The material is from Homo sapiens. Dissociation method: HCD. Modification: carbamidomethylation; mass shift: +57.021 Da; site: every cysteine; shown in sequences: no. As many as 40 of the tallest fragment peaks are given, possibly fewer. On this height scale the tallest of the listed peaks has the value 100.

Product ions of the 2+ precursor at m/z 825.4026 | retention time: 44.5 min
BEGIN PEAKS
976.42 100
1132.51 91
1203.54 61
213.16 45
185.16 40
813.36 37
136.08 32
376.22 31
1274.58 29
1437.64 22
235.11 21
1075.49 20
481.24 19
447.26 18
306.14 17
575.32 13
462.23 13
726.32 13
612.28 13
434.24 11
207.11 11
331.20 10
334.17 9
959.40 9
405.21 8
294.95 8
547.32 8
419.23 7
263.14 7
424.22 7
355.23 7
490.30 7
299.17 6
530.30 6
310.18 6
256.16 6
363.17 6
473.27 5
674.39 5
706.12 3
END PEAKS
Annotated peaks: y(2) +YK = 310.18; y(3) +N = 424.22; y(4) +G = 481.24; y(5) +M = 612.28; y(6) +N = 726.32; y(7) +S = 813.36; y(8) +Y = 976.42; y(9) +V = 1075.49; y(10) +G = 1132.51; y(11) +A = 1203.54; y(12) +A = 1274.58; y(13) +Y = 1437.64; b(2) +LV = 213.16; b(3) +Y = 376.22; b(4) +A = 447.26; b(6) +AG = 575.32; b(7) +V = 674.39; y(8)-NH3 = 959.40; a(2) = 185.16; a(6) = 547.32; int. YA-CO = 207.11; int. YA = 235.11; int. VY = 263.14; int. AAGV = 299.17; int. YAA = 306.14; int. VYA = 334.17; int. YAAG = 363.17; int. VYAA = 405.21; imm Y = 136.08
Likeliest peptide: LVYAAGVYSNMGNYK
Confidence: 99%
Modifications: none; Calculated monoisotopic mass: 1648.7919 Da; Share of listed intensity explained: 89%; Protein: Dipeptidyl peptidase 3 (DPP3, Q9NY33); Residues: 93-107